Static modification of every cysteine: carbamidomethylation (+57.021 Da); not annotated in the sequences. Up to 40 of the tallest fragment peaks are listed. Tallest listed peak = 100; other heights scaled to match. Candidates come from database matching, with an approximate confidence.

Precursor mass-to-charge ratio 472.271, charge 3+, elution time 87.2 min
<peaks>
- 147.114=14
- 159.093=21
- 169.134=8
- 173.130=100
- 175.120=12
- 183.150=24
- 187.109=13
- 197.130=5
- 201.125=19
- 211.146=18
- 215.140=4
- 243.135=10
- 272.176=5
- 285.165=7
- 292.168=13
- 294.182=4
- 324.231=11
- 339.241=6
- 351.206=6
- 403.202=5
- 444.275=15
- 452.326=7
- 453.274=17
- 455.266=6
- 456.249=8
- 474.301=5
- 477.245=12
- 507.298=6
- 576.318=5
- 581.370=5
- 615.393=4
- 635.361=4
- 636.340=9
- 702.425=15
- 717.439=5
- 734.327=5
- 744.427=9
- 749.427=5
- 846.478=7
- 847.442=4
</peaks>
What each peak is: y1 +K = 147.114 | y2 +F = 294.182 | y3 +G = 351.206 | y5 +GV = 507.298 | y6 +E = 636.340 | y7 +L = 749.427 | y8 +P = 846.478 | b5^2 = 285.165
Shortlist:
1. RPFAPPLEGVGFK: fairly confident
Modifications: none
Elemental formula: C68H103N17O16
Share of listed intensity explained: 12%
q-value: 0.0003

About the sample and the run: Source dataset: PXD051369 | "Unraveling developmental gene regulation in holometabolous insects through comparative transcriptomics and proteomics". Source organism: Bombyx mori. Digest: trypsin. The spectra come from Orbitrap Exploris 480, and fragmentation was by HCD.